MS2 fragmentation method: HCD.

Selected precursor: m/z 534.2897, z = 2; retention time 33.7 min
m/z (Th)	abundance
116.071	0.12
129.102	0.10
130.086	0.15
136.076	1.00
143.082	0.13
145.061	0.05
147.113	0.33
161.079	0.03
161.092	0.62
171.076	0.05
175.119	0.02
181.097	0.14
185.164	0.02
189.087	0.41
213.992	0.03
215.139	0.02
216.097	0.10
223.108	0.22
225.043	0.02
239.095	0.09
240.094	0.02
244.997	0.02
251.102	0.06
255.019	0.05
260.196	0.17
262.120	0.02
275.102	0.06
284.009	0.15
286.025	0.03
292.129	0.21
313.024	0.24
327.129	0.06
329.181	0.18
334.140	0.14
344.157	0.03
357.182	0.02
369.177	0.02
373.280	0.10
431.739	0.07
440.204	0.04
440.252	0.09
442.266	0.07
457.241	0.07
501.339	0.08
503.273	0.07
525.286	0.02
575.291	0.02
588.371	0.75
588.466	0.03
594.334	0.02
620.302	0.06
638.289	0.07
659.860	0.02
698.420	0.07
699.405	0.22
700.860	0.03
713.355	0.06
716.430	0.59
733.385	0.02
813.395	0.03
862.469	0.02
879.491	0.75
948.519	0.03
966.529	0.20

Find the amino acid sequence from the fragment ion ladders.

The precursor m/z of 534.2897 at charge 2+ translates to a neutral mass of 1066.565 Da.

Beginning at water plus a proton (19.018), read the y ions from the C-terminus:
y1 147.113: +128.095 = K
y2 260.196: +113.083 = L/I
y3 373.280: +113.084 = L/I
y4 501.339: +128.059 = Q
y5 588.371: +87.032 = S
y6 716.430: +128.059 = Q
y7 879.491: +163.061 = Y
y8 966.529: +87.038 = S
What remains between the final y ion and the whole peptide (MH+)? 101.04 = T

Answer: the peptide is TSYQSQLIK, with calculated mass 1066.566 Da. The masses do not tell L from I, so that choice is not read from the ladders.

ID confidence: near certain
Fragment ions: 129.102 = y1-H2O, 130.086 = y1-NH3, 136.076 = imm Y, 147.113 = y1, 161.092 = a2, 171.076 = b2-H2O, 189.087 = b2, 216.097 = int QS, 223.108 = int SY-CO, 251.102 = int SY, 260.196 = y2, 292.129 = int YQ, 329.181 = int SQL, 334.140 = b3-H2O, 344.157 = int QSQ, 373.280 = y3, 431.739 = y7-NH3++, 440.252 = y7++, 442.266 = int SQLI, 457.241 = int QSQL, 501.339 = y4, 525.286 = precursor-H2O++, 588.371 = y5, 698.420 = y6-H2O, 699.405 = y6-NH3, 716.430 = y6, 862.469 = y7-NH3, 879.491 = y7, 948.519 = y8-H2O, 966.529 = y8